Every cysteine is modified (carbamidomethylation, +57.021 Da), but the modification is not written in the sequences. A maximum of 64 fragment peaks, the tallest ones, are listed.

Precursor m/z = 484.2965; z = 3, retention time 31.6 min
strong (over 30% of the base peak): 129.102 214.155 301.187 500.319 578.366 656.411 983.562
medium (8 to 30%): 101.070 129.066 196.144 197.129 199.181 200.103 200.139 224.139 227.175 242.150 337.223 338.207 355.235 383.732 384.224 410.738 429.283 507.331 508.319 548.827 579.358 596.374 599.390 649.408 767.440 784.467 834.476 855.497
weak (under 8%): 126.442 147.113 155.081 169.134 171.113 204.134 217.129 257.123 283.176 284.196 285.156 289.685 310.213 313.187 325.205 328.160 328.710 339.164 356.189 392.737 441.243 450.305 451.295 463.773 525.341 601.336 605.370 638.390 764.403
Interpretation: QIILGAAQGVAKPGK, high
Calculated monoisotopic mass: 1449.8667 Da | Matched intensity: 89% | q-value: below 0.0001 | Protein match: Ornithine carbamoyltransferase, mitochondrial (SMACR_02389, A0A8S8ZQK0) | Position in protein: 241-255 | Neutral mass: 1449.868 Da | Order taken from the database: Q1-I2
Annotated peaks: y1+ 147.113, y2+ 204.134, y3+ 301.187, y4+ 429.283, y5+ 500.319, y6+ 599.390, y7+ 656.411, y7++ 328.710, y8+ 784.467, y8++ 392.737, y9+ 855.497, y10++ 463.773, y11+ 983.562, y12++ 548.827, y13++ 605.370, b2+ 242.150, b3+ 355.235, b5+ 525.341, b6+ 596.374, y1-H2O+ 129.102, y3-H2O+ 283.176, y8-NH3+ 767.440, y8-NH3++ 384.224, b2-H2O+ 224.139, b3-H2O+ 337.223, b3-NH3+ 338.207, b4-H2O+ 450.305, b4-NH3+ 451.295, b5-H2O+ 507.331, b5-NH3+ 508.319, b6-H2O+ 578.366, b7-H2O+ 649.408, b9-H2O+ 834.476, a1+ 101.070, a2+ 214.155, internal GA 129.066, internal PG 155.081, internal LG 171.113, internal II-CO 199.181, internal AQ 200.103, internal AK 200.139, internal II 227.175, internal AQG 257.123, internal ILG 284.196, internal QGV 285.156, internal LGAA 313.187, internal GAAQ 328.160

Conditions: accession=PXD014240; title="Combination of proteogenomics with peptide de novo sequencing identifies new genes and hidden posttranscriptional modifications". The sample originates from Sordaria macrospora. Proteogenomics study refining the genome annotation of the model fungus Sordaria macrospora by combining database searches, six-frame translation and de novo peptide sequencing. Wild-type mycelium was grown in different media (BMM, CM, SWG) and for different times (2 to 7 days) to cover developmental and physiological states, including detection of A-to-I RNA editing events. Conditions of this sample: strain: R19027 (wild type); genotype: wild type; genome: PRJNA391581; material: mycelium; time: 7 days; medium: BMM liquid medium; method: trypsin digestion, pH 8. Digestion: trypsin.